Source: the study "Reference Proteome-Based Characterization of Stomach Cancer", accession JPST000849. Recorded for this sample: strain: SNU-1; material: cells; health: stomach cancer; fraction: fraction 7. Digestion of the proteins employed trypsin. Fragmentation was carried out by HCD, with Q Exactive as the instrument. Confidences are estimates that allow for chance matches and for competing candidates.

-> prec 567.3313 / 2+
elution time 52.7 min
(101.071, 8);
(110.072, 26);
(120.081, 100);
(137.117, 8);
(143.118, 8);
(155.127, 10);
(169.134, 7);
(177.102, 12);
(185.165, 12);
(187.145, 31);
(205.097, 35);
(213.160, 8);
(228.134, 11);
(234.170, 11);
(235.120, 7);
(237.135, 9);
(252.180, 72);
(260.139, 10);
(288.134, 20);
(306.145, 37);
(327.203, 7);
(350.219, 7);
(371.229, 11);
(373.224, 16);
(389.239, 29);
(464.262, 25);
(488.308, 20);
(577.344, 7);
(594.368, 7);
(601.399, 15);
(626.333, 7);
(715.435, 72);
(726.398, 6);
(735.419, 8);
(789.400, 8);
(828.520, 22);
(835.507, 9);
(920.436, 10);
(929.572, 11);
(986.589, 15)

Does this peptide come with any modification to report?
Yes. Present: a heavy SILAC label on K10.

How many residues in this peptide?
Residues: 10.

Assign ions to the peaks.
110.07,immonium H
120.08,immonium F
137.12,y1-H2O
155.13,y1
177.10,a2
185.17,internal IV-CO
205.10,b2
213.16,internal IV
228.13,internal IN
234.17,y2-H2O
235.12,internal HP
237.14,internal VH
252.18,y2
288.13,b3-H2O
306.15,b3
327.20,internal NIV
350.22,internal IVH
371.23,y3-H2O
389.24,y3
464.26,internal NIVH
488.31,y4
715.44,y6
828.52,y7
929.57,y8
986.59,y9

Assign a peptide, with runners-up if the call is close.
FGTINIVHPK(+8)
Estimated confidence: 0.99

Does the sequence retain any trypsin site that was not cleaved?
No site was missed.

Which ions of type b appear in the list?
b2 and b3.

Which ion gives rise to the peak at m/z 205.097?
The signal at m/z 205.097 corresponds to b2, namely the first 2 residues (FG), charge 1+.

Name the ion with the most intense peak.
The peak at m/z 120.081 is the ion immonium F, which here means the immonium ion of phenylalanine.